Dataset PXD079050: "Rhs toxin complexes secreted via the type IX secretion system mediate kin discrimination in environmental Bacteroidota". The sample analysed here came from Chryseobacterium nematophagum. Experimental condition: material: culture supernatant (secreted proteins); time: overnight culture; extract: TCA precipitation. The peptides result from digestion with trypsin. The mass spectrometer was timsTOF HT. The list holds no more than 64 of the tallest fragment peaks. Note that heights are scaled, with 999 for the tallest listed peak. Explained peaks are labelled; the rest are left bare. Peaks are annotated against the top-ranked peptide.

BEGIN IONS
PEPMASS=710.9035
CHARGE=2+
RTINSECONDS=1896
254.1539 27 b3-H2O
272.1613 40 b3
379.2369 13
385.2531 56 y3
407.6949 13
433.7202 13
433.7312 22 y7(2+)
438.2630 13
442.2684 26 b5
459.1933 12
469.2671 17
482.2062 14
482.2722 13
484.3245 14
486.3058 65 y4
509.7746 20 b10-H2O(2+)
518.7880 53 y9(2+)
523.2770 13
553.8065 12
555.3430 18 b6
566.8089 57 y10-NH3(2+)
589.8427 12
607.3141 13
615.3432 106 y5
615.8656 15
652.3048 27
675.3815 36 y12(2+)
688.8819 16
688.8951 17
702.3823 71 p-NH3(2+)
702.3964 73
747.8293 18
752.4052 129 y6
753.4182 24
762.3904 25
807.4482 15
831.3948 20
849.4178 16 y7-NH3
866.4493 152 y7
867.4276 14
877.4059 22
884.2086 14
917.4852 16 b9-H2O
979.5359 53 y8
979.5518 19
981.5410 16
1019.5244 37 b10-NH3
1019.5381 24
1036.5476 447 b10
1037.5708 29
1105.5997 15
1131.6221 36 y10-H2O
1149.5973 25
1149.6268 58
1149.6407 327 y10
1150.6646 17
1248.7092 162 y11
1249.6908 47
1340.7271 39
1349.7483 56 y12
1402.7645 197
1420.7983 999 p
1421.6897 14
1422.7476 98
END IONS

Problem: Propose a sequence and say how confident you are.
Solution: ATVIGLNHETPLR (prob. 99%)

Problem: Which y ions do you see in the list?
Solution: y3, y4, y5, y6, y7, y8, y9, y10, y11 and y12.

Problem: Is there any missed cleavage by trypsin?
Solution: No missed sites.

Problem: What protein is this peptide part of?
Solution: UDP-N-acetylglucosamine 1-carboxyvinyltransferase (murA, A0A3M7TIF0), residues 368 to 380.